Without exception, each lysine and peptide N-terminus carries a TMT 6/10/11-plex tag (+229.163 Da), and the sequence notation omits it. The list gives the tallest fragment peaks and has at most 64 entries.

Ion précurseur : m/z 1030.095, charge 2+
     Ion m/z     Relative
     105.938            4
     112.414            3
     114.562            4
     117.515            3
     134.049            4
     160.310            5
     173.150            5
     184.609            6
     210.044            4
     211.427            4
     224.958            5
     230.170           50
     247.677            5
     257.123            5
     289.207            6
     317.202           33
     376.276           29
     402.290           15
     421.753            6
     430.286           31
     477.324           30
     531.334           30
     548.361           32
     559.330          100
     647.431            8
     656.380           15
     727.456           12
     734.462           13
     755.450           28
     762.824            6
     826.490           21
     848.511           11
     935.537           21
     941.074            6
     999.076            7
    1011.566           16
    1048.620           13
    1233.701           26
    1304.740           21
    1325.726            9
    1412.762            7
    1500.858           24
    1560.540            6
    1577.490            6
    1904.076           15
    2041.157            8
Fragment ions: y1 +K at 376.276, y2 +T at 477.324, y3 +A at 548.361, y4 +V at 647.431, y5 +S at 734.462, y6 +N at 848.511, y7 +S at 935.537, y8 +L at 1048.620, y10 +GQ at 1233.701, y11 +A at 1304.740, y13 +PV at 1500.858, b1 +S at 317.202, b2 +L at 430.286, b3 +E at 559.330, b4 +P at 656.380, b5 +V at 755.450, b6 +A at 826.490, b8 +GQ at 1011.566, b11 +LSN at 1325.726, b12 +S at 1412.762, a1 at 289.207, a2 at 402.290, a3 at 531.334, a5 at 727.456, int AGQ at 257.123, tag ion at 230.170
Peptide: SLEPVAGQLSNSVATK
Confidence: 99%
Other possibilities: none
Elemental formula: C84[13C]8H157N21[15N]2O29
Theoretical neutral mass: 2058.1727 Da
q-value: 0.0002
Protein match: Enhancer of mRNA-decapping protein 4 (EDC4, A0A8C0SNP9)
Protein positions: 1124-1139
Organism: Canis lupus
Residues the ladder does not order: G7-Q8

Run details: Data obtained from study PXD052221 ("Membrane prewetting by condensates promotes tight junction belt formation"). The sample derives from Canis lupus familiaris. Sample details: strain: MDCK-II. Proteins were proteolysed with trypsin. Mass spectrometer used: Orbitrap Fusion Lumos.